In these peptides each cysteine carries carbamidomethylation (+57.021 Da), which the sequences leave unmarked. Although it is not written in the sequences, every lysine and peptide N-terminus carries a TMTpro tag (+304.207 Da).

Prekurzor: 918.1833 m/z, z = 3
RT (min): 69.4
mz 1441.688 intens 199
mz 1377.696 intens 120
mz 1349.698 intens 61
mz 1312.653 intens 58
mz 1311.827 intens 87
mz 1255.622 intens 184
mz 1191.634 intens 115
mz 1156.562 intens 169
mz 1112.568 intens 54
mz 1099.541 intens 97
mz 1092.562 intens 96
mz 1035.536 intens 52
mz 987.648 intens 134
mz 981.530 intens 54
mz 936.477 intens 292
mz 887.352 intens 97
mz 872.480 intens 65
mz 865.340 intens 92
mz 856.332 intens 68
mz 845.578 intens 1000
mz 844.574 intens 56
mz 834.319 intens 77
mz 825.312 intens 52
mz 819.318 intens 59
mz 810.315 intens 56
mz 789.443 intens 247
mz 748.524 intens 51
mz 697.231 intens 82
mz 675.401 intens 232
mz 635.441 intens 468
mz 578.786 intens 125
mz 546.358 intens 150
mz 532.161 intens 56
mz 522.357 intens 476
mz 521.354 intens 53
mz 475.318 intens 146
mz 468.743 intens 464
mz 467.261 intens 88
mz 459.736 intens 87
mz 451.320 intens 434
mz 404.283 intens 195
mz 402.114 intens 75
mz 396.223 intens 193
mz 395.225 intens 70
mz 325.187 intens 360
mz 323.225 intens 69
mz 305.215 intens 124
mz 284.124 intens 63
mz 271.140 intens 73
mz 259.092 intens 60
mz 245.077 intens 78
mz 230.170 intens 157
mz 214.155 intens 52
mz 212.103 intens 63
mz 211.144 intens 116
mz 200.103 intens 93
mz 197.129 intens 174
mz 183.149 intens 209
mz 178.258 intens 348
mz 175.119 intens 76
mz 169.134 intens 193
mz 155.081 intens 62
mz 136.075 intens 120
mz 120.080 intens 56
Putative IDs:
1) VAAENM[Oxidation]YGVGEPVQAAPIIAK | 99%
PTMs: oxidation on M6; Chemical formula: C111[13C]14H204N26[15N]4O36S; Monoisotopic mass: 2751.5126 Da; Intensity explained: 71%; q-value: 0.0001; Protein match: Titin (Ttn, A2ASS6); Position in protein: 15646-15666; Protein's organism: Mus musculus; Residues whose order the peaks leave open: P12-Q14
Fragment matches: 136.075: Y immonium, 169.134: int PV-28, 183.149: int PI-28, 197.129: int PV, 200.103: int QA, 211.144: int PI, 271.140: int QAA, 284.124: int GEP, 305.215: tag ion, 325.187: int PVQ, 396.223: int PVQA, 404.283: b1, 451.320: y1, 467.261: int PVQAA, 475.318: b2, 522.357: y2, 546.358: b3, 635.441: y3, 675.401: b4, 748.524: y4, 789.443: b5, 845.578: y5, 872.480: b6-64, 936.477: b6, 987.648: y7, 1035.536: b7-64, 1092.562: b8-64, 1099.541: b7, 1156.562: b8, 1191.634: b9-64, 1255.622: b9, 1311.827: y10, 1312.653: b10, 1377.696: b11-64, 1441.688: b11

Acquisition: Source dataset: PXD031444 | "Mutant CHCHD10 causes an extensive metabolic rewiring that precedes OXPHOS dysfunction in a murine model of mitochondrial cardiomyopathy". The sample is from Mus musculus. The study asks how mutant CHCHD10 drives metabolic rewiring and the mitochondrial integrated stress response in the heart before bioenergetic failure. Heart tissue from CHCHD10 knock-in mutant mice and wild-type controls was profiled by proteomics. The sample: material: heart. Proteolytic enzyme: trypsin. The instrument was Orbitrap Fusion Lumos, and the fragmentation method was HCD.